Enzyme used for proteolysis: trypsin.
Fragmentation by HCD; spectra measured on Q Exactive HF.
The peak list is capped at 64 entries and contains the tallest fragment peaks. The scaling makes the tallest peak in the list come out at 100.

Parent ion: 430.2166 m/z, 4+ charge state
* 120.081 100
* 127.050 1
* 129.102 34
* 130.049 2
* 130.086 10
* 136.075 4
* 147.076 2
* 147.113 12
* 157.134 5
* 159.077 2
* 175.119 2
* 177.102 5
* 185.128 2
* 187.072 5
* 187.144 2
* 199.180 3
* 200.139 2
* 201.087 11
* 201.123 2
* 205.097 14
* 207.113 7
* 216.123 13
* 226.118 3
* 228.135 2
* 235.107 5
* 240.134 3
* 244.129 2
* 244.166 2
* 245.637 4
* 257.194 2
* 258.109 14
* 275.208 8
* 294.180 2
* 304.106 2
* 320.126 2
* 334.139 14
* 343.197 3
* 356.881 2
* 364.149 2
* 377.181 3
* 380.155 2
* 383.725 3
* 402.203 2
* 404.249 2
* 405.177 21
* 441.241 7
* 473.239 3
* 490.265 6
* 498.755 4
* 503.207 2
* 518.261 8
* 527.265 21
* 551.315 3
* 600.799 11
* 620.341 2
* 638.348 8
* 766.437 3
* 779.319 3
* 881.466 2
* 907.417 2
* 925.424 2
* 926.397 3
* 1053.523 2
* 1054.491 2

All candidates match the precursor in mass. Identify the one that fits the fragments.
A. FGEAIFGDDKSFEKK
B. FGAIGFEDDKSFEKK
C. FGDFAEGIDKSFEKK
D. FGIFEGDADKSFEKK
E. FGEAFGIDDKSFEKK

FGEAIFGDDKSFEKK, labeled A. Compare the matched b and y ions: 17 for A, 11 for B, 11 for C, 10 for D and 13 for E.

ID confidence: 0.99
Assignments: imm F (120.081), y1-H2O+ (129.102), b4+ (405.177), y9++ (527.265), b2+ (205.097), b3+ (334.139), internal GEA (258.109), y1+ (147.113), y10++ (600.799), internal EA (201.087), y1-NH3+ (130.086), y5+ (638.348), y2+ (275.208), b5+ (518.261), y7++ (441.241), internal SF-CO (207.113), a5+ (490.265), a2+ (177.102), internal AI-CO (157.134), internal GE (187.072), internal SF (235.107), y8++ (498.755), y4+ (551.315), y6++ (383.725), a4+ (377.181), y6+ (766.437), y9+ (1053.523), internal GE-CO (159.077), internal DK (244.129), y5-H2O+ (620.341), internal AI (185.128), internal SFE (364.149), y7+ (881.466), internal FGD (320.126), y3+ (404.249)